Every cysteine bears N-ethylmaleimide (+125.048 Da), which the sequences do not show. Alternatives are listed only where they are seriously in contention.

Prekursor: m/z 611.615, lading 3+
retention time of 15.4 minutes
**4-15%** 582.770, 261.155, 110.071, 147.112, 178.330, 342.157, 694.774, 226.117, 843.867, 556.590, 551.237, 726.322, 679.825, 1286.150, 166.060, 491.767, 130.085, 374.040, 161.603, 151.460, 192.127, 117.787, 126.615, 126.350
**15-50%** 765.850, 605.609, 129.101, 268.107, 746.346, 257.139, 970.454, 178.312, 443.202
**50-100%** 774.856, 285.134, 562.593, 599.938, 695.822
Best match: FHGTPEGHGSHDELANK (0.99)
PTMs: none | Chemical formula: C78H113N25O27 | Bond coverage: 10 of 16 | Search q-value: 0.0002 | Measured neutral mass: 1831.823 Da
Matched peaks: 147.112 = y1 | 261.155 = y2 | 970.454 = y9 | 582.770 = y11++ | 695.822 = y13++ | 746.346 = y14++ | 774.856 = y15++ | 562.593 = y16+++ | 285.134 = b2 | 342.157 = b3 | 443.202 = b4 | 726.322 = b7 | 694.774 = b13++ | 843.867 = b16++ | 129.101 = y1-H2O | 130.085 = y1-NH3 | 765.850 = y15-H2O++ | 257.139 = a2 | 605.609 = prec-H2O+++ | 110.071 = immonium H

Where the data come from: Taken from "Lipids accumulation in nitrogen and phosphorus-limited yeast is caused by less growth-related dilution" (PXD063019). Species in the dataset: Yarrowia lipolytica and Rhodotorula toruloides. Recorded for this sample: strain: IFO0880; material: cells; method: label-free data-dependent acquisition, Orbitrap Fusion Lumos. The sample was digested using trypsin. Fragment ions were generated by HCD.